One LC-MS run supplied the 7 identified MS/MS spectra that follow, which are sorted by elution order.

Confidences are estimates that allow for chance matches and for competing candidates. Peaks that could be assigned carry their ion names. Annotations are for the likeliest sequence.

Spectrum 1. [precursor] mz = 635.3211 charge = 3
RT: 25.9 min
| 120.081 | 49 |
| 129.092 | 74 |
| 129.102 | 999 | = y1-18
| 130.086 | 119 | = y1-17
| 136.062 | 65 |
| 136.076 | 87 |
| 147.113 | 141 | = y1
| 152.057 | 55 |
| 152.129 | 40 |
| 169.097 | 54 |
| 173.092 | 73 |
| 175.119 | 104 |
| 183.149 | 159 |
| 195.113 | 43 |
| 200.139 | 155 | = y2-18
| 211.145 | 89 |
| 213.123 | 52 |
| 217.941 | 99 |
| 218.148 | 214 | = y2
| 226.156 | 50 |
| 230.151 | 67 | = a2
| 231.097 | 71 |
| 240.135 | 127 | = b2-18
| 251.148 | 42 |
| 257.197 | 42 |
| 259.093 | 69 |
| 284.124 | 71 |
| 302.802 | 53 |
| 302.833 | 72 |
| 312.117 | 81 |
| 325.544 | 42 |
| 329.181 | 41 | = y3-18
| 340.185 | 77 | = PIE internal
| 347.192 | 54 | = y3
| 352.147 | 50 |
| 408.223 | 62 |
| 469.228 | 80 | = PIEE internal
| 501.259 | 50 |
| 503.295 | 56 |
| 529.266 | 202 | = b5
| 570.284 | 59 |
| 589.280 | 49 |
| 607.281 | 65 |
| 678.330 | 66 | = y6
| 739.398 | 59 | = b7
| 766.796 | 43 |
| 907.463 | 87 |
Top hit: KEEAAPIEETKETTEAK (confidence 90%)

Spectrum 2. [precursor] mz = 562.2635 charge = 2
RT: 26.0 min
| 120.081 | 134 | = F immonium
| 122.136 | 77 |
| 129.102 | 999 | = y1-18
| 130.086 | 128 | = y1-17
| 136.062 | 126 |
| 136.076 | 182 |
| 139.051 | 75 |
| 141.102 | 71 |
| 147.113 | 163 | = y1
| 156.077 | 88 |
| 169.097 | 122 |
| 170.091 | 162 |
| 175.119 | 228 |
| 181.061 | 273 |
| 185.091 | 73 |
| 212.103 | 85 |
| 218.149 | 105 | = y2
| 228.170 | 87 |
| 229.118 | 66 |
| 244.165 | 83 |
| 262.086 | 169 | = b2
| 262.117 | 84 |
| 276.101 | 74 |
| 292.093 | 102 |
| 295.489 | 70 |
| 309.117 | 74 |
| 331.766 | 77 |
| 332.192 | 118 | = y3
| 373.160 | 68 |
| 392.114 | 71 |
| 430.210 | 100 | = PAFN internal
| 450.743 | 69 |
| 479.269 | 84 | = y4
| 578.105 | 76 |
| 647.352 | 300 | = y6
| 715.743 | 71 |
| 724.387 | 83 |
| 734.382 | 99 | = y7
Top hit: NM[+15.9949]QSPAFNAK (confidence 99%)

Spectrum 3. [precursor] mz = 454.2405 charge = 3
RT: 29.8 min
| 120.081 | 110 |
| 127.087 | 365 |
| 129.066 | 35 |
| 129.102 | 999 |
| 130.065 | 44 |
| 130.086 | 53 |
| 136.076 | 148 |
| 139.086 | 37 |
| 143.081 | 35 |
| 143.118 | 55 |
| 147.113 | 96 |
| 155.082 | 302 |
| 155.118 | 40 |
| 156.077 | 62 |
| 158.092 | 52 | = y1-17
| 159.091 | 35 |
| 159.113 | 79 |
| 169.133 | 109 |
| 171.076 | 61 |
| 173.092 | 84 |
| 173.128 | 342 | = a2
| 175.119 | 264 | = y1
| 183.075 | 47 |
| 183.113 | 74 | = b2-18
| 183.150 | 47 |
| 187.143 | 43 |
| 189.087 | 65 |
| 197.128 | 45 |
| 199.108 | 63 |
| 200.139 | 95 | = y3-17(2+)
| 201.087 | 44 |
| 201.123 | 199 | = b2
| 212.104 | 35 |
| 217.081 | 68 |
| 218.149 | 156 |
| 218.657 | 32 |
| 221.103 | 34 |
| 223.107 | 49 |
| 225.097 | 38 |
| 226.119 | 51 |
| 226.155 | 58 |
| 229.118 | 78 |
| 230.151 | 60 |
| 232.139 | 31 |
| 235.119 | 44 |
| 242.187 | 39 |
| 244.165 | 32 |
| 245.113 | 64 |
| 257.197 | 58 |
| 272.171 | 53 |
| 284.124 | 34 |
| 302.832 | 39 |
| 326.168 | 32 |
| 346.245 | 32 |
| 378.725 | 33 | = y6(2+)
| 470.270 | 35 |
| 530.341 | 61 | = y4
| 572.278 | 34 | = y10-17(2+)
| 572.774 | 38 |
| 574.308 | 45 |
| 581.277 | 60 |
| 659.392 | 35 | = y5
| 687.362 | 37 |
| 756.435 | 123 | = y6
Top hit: SLSTDTPENLKR (confidence 90%)

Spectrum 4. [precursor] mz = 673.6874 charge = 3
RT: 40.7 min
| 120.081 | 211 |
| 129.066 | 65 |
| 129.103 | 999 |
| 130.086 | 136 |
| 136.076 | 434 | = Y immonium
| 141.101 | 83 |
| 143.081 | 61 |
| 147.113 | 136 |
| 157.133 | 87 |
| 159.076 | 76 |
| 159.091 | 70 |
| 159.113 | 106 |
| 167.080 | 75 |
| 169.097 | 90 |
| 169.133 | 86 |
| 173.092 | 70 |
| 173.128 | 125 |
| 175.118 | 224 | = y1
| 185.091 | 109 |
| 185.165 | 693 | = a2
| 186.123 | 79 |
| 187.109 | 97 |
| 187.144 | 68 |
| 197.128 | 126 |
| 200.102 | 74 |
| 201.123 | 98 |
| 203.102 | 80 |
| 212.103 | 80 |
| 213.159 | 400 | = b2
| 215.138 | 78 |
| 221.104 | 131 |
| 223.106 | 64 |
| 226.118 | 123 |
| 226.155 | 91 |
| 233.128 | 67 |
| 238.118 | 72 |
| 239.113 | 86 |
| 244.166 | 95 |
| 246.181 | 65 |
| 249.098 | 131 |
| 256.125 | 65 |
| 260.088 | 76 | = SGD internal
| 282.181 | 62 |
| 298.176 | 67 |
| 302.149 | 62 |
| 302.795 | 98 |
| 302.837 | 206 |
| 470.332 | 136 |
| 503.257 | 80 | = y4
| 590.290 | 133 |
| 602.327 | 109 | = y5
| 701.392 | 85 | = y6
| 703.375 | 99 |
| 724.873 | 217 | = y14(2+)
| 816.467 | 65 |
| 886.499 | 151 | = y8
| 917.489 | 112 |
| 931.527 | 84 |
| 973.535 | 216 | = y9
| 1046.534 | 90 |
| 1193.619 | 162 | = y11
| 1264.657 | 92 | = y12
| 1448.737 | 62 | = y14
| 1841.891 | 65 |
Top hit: IVVSGDPSAGYSGKVVEQAR (confidence 99%)

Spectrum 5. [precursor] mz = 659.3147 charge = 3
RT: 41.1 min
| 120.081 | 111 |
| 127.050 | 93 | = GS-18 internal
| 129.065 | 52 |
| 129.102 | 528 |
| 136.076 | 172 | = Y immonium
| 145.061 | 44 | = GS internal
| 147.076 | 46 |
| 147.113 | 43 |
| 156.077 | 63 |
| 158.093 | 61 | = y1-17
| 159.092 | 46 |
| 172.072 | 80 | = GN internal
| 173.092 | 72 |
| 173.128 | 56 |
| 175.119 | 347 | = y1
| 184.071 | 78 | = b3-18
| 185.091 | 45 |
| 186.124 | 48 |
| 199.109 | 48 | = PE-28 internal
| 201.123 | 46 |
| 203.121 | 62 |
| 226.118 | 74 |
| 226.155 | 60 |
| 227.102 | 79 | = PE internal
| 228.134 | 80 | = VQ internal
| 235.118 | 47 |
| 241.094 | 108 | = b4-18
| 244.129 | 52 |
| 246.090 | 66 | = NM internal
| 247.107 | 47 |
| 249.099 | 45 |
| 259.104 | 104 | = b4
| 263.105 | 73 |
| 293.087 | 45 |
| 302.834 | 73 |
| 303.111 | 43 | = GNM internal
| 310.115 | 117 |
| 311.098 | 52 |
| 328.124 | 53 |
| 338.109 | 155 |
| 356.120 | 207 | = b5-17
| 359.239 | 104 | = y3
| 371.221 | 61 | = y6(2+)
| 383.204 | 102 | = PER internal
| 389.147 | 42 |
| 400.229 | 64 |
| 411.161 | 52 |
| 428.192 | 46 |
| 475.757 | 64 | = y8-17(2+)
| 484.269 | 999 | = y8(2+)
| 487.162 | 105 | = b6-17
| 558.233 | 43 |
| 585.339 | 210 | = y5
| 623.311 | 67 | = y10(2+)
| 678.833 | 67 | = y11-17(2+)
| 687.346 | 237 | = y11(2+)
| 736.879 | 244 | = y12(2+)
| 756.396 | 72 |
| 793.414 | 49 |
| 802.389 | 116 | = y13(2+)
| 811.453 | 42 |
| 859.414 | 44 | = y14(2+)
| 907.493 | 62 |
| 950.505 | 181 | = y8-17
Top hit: GGSGNMVQYDPERPEIAR (confidence 99%)

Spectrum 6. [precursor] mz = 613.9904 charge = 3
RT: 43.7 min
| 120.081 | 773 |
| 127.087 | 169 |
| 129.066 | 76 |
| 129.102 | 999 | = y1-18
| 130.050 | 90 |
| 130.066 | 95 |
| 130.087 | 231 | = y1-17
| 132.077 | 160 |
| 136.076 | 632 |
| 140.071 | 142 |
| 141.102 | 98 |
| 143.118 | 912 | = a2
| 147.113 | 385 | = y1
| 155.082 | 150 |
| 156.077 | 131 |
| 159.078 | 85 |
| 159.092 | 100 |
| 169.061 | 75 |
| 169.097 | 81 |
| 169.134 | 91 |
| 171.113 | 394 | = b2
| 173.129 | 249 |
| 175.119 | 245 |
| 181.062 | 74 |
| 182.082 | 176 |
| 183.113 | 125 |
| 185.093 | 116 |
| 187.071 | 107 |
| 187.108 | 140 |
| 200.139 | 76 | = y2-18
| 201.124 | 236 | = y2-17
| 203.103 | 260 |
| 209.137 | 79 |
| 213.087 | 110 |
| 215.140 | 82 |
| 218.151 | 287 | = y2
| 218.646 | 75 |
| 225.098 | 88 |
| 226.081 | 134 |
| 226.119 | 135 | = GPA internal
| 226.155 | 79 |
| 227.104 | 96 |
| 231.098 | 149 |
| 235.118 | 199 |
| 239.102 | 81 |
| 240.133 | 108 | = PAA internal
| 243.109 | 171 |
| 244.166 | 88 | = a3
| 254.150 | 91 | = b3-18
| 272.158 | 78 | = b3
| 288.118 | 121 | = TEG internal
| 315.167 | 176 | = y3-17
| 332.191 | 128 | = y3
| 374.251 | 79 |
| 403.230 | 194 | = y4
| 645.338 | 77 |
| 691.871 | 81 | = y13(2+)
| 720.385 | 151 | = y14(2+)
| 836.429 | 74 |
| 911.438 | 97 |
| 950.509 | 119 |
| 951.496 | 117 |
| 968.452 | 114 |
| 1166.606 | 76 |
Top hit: AVTEGPAAVRDQLEANAK (confidence 90%)

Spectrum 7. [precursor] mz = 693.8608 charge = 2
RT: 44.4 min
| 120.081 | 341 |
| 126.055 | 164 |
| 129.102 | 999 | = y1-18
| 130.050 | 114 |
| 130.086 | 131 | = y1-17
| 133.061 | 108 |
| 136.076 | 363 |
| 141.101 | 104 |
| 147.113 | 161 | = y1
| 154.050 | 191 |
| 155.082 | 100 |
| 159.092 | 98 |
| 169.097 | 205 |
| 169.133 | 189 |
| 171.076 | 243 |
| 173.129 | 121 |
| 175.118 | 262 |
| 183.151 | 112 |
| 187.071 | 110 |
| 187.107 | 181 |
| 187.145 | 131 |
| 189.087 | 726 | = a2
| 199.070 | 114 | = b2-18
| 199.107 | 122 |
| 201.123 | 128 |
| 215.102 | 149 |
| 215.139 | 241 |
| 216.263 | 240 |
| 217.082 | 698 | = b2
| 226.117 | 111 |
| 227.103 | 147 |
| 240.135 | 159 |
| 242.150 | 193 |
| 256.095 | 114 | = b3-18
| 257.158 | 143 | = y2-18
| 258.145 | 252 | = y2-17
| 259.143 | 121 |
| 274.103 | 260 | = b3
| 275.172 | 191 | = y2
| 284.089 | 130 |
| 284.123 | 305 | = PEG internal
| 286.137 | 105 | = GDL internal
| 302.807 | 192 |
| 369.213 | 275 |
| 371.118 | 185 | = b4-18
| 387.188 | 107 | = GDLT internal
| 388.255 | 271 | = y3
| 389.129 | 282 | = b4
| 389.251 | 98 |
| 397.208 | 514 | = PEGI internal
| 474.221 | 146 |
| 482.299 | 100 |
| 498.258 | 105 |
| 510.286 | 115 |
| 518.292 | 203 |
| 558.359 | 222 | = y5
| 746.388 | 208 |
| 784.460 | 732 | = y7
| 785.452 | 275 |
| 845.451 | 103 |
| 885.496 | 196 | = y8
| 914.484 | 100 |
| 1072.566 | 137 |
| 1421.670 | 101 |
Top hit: SEGDLTPEGIIQK (confidence 99%)

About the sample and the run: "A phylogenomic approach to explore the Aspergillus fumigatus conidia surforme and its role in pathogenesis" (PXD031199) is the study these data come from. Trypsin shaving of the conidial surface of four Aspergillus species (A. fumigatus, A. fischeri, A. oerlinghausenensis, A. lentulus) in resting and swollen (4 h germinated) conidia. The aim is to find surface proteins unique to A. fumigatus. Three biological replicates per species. Sample details: material: conidial surface peptides (trypsin shaving); medium: potato dextrose agar. Proteins were digested with trypsin. The mass spectrometer was Q Exactive HF.